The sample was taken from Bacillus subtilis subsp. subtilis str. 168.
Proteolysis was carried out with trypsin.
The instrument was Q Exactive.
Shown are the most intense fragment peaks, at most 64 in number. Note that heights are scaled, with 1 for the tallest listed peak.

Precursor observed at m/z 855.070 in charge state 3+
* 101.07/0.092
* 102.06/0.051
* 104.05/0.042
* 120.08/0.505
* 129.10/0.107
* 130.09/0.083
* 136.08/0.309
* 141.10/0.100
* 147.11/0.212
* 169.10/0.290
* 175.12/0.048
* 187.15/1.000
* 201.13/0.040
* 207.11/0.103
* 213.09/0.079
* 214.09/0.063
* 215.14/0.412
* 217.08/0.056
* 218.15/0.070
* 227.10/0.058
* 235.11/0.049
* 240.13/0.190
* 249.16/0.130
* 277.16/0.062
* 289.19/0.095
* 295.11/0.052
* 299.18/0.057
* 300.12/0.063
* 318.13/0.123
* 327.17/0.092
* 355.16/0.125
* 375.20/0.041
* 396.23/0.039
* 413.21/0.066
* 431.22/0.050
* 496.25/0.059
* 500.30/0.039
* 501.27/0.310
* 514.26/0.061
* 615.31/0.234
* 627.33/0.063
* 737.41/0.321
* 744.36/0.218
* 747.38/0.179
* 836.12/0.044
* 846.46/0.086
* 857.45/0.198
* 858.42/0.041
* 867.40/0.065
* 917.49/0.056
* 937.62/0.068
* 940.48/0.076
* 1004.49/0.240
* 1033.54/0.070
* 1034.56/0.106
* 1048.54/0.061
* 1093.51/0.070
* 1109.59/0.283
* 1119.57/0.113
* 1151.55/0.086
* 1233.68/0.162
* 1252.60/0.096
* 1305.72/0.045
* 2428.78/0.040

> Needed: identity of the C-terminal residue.
K = lysine.

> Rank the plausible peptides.
TITDTLFSTAMETFM[+15.9949]LENPDAAK (firm)

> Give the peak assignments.
102.06: imm(E); 104.05: imm(M); 120.08: imm(F); 129.10: y1-H2O; 130.09: y1-NH3; 147.11: y1; 187.15: a2; 201.13: y2-NH3; 207.11: internal-FS-CO; 213.09: internal-PD; 215.14: b2; 217.08: internal-TD; 218.15: y2; 235.11: internal-FS; 289.19: y3; 295.11: internal-FM[+15.9949]; 300.12: internal-TDT-H2O; 318.13: internal-TDT; 355.16: internal-PDAA; 413.21: b4-H2O; 431.22: b4; 501.27: y5; 514.26: b5-H2O; 615.31: y6; 744.36: y7; 857.45: y8; 940.48: y9-CH4SO; 1004.49: y9; 1033.54: b10-H2O; 1151.55: y10; 1252.60: y11

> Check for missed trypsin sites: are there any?
None present.

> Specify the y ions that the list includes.
y1, y2, y3, y5, y6, y7, y8, y9, y10 and y11.

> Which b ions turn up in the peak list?
b2 and b4.

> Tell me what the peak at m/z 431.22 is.
Peak at m/z 431.22, assigned b4: the first 4 residues (TITD), charge 1+.